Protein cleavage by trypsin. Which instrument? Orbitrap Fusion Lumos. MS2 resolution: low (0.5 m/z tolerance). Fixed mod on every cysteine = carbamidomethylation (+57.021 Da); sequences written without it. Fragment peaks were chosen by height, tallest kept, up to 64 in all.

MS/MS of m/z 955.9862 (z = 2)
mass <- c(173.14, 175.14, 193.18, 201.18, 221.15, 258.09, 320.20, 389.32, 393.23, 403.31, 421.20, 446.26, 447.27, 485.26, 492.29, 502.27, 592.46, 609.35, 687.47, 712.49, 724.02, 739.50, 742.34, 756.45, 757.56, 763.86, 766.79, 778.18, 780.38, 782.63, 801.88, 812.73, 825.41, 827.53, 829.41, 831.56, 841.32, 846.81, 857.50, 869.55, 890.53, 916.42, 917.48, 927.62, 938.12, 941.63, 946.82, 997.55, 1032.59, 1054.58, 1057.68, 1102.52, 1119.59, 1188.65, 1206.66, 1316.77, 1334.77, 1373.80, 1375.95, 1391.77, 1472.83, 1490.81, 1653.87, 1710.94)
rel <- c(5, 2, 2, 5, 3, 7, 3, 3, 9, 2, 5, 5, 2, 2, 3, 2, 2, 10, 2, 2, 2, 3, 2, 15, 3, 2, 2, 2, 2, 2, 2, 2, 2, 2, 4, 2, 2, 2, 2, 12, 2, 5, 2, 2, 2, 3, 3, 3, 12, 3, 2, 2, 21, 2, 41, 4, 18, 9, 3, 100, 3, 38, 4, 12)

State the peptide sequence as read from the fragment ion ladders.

The precursor at m/z 955.9862, charge 2+, has a neutral mass of 1909.958 Da.

y ladder from the C-terminus, baseline water + proton = 19.018:
y1 175.14: +156.12 = R
y3 389.32: +214.18 = a gap that fits D + V, or L/I + T (order open)
y4 446.26: +56.94 = G
y5 609.35: +163.09 = Y
y6 756.45: +147.10 = F
y7 869.55: +113.10 = L/I
y8 1032.59: +163.04 = Y
y9 1119.59: +87.00 = S
y10 1206.66: +87.07 = S
y11 1334.77: +128.11 = K/Q
y12 1391.77: +57.00 = G
y13 1490.81: +99.04 = V
y14 1653.87: +163.06 = Y
y15 1710.94: +57.07 = G
Last y ion to whole peptide (MH+): 200.03 = a gap that fits A + E, or L/I + S, or T + V (order open)

From a start of one proton (1.007), the b ions read from the N-terminal end:
b2 201.18: +200.17 = a gap that fits A + E, or L/I + S, or T + V (order open)
b3 258.09: +56.91 = G
b4 421.20: +163.11 = Y

Together the steps give [200.17 Da]GYVG(K/Q)SSYLFYG[214.18 Da]R, with each open stretch written as its mass. Each L may be isoleucine.

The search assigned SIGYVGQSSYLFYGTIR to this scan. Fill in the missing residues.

SI weighs 200.116, for the gap of 200.17.
TI weighs 214.132, for the gap of 214.18.
The peptide's calculated mass is 1909.957 Da.

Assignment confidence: 0.99
Annotated peaks: 175.14 y1+, 389.32 y3+, 446.26 y4+, 609.35 y5+, 756.45 y6+, 869.55 y7+, 1032.59 y8+, 1119.59 y9+, 1206.66 y10+, 1334.77 y11+, 1391.77 y12+, 1490.81 y13+, 1653.87 y14+, 827.53 y14++, 1710.94 y15+, 201.18 b2+, 258.09 b3+, 421.20 b4+, 739.50 y6-NH3+, 1188.65 y10-H2O+, 1316.77 y11-H2O+, 1373.80 y12-H2O+, 1472.83 y13-H2O+, 403.31 b4-H2O+, 502.27 b5-H2O+, 687.47 b7-H2O+, 173.14 a2+, 393.23 a4+, 492.29 a5+, 447.27 y4+ isotope, 757.56 y6+ isotope